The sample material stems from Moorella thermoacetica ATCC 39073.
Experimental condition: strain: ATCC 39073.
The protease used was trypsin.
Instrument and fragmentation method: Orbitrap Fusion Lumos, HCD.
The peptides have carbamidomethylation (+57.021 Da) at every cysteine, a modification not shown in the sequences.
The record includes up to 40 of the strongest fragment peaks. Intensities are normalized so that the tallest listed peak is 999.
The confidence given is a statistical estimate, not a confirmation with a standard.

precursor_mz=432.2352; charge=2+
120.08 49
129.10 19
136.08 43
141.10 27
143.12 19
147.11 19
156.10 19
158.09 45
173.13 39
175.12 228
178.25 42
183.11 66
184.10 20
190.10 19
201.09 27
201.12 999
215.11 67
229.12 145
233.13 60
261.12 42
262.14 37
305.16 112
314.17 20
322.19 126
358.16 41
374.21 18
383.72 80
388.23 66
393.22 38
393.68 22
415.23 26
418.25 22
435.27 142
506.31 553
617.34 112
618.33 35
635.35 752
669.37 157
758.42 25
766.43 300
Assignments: 120.08 -> imm(F), 158.09 -> y1-NH3, 175.12 -> y1, 201.09 -> internal EA, 201.12 -> a2, 229.12 -> b2, 305.16 -> y2-NH3, 314.17 -> internal LEA, 322.19 -> y2, 358.16 -> b3, 418.25 -> y3-NH3, 435.27 -> y3, 506.31 -> y4, 617.34 -> y5-H2O, 635.35 -> y5
Match: DLEAIFR (very high)
Mods: none; Molecular formula: C39H62N10O12; Calculated monoisotopic mass: 862.4549 Da; Matched intensity: 72%; Backbone bonds with an ion: 5 of 6; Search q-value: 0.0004